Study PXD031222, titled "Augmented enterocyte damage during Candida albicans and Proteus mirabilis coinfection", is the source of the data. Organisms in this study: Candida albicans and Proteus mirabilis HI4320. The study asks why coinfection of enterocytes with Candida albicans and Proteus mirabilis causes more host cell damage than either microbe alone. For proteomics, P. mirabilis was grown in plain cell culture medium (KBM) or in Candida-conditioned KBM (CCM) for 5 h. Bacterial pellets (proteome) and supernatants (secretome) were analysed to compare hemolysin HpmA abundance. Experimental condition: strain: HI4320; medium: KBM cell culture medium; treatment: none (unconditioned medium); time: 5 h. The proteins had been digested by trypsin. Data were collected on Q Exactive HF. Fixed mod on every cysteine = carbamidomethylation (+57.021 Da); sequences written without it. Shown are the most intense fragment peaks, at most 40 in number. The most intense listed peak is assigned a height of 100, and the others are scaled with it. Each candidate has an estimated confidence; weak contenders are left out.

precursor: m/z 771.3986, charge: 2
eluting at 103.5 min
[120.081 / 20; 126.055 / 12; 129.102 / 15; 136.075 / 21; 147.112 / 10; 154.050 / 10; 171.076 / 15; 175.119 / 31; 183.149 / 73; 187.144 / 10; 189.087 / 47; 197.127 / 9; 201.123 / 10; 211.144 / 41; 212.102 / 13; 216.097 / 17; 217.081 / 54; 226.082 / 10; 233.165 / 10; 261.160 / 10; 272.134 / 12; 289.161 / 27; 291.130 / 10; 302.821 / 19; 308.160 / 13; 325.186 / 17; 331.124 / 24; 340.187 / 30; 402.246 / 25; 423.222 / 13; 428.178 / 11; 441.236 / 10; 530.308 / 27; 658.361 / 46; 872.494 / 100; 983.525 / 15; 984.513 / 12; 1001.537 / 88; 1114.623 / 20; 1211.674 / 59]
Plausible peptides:
1. SENPLETLQQINR	99%
PTMs: none
Chemical formula: C64H108N20O24
Calculated mass: 1540.7845 Da
Intensity explained: 77%
Cleavages seen: 10 of 12
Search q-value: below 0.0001
Protein: Orotidine 5'-phosphate decarboxylase (pyrF, B4EW04)
Location: 227-239
Neutral mass: 1540.783 Da
Order taken from the database: S1-E2, T7-L8
Peak assignments:
[120.081 / 20 "?"; 126.055 / 12 "?"; 129.102 / 15 "?"; 136.075 / 21 "?"; 147.112 / 10 "?"; 154.050 / 10 "?"; 171.076 / 15 "?"; 175.119 / 31 "y1"; 183.149 / 73 "internal PL-CO"; 187.144 / 10 "?"; 189.087 / 47 "a2"; 197.127 / 9 "?"; 201.123 / 10 "?"; 211.144 / 41 "internal PL"; 212.102 / 13 "internal NP"; 216.097 / 17 "?"; 217.081 / 54 "b2"; 226.082 / 10 "?"; 233.165 / 10 "?"; 261.160 / 10 "?"; 272.134 / 12 "y2-NH3"; 289.161 / 27 "y2"; 291.130 / 10 "?"; 302.821 / 19 "?"; 308.160 / 13 "?"; 325.186 / 17 "internal NPL"; 331.124 / 24 "b3"; 340.187 / 30 "internal PLE"; 402.246 / 25 "y3"; 423.222 / 13 "?"; 428.178 / 11 "b4"; 441.236 / 10 "internal PLET"; 530.308 / 27 "y4"; 658.361 / 46 "y5"; 872.494 / 100 "y7"; 983.525 / 15 "y8-H2O"; 984.513 / 12 "y8-NH3"; 1001.537 / 88 "y8"; 1114.623 / 20 "y9"; 1211.674 / 59 "y10"]